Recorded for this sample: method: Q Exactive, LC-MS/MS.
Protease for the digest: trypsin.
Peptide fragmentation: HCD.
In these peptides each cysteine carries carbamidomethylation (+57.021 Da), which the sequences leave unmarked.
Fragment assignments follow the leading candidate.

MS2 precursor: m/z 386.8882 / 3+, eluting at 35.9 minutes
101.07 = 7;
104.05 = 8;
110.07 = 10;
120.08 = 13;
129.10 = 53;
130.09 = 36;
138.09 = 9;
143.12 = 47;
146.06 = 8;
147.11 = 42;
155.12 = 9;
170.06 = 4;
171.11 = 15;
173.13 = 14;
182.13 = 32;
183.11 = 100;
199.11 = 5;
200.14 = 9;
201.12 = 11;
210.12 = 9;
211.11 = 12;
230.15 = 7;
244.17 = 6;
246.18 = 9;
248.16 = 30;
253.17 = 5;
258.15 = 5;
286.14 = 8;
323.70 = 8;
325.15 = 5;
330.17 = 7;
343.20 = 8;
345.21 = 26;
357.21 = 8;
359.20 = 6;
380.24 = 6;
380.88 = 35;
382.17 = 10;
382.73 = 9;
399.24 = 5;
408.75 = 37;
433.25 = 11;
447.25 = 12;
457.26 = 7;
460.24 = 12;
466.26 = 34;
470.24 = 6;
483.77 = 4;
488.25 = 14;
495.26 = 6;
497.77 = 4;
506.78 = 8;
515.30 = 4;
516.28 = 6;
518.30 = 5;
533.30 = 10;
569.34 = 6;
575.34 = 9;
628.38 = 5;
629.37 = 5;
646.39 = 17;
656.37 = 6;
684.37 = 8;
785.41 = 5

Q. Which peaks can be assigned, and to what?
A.
mz,ion
101.07,a1
129.10,y1-H2O
130.09,y1-NH3
143.12,internal GL-CO
147.11,y1
171.11,internal GL
200.14,a2
210.12,b2-H2O
211.11,b2-NH3
230.15,y2-H2O
248.16,y2
258.15,y4-H2O^2
286.14,internal DGL
323.70,y5^2
325.15,b3-H2O
359.20,y3-H2O
380.24,y6^2
380.88,parent-H2O^3
382.17,b4-H2O
382.73,b7-H2O^2
399.24,internal IRE
408.75,y7^2
447.25,b8-H2O^2
457.26,y8-H2O^2
466.26,y8^2
495.26,b5-H2O
497.77,b9-H2O^2
506.78,b9^2
515.30,y4-H2O
516.28,y4-NH3
533.30,y4
628.38,y5-H2O
629.37,y5-NH3
646.39,y5

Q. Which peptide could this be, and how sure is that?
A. QVDGLIRETK
Conf.: 99%

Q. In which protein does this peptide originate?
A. WASH complex subunit 2A (WASHC2A, Q641Q2), residues 64 to 73; the same sequence is also encoded elsewhere (other genes: 1).

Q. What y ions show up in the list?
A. y1, y2, y4, y5, y6, y7 and y8.

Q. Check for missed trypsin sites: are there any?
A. The missed-cleavage count is 1, with no cut after R7.